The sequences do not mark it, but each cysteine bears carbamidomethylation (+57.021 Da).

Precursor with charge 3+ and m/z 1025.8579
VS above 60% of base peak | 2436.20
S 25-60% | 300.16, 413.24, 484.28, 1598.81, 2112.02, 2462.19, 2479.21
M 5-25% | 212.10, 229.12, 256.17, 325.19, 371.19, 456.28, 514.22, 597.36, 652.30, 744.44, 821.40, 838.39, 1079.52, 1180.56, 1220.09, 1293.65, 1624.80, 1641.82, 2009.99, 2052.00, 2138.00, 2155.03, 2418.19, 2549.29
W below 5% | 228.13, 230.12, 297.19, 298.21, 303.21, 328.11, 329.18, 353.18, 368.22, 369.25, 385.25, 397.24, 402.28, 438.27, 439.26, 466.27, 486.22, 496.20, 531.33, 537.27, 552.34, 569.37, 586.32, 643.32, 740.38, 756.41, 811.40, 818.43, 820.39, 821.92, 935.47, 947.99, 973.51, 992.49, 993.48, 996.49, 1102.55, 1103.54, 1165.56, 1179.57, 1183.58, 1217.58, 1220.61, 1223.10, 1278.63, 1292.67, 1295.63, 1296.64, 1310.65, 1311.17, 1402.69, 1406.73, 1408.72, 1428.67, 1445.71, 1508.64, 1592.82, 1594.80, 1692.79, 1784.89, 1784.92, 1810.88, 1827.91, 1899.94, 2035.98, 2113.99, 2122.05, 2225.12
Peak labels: nothing assigned
Best candidate: not identified

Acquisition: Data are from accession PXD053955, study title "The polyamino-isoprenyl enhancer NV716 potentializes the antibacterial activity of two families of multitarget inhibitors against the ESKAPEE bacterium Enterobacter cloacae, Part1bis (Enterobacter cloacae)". Sample origin: Enterobacter cloacae. Experimental condition: strain: ATCC 23355; material: cell lysate; extract: streptavidin enrichment of click-labelled proteins. Peptides were produced with trypsin as the protease. Mass spectrometer used: Q Exactive Plus. These are deconvoluted peaks, so an ion of higher charge, the precursor included, can appear at its 1+ m/z.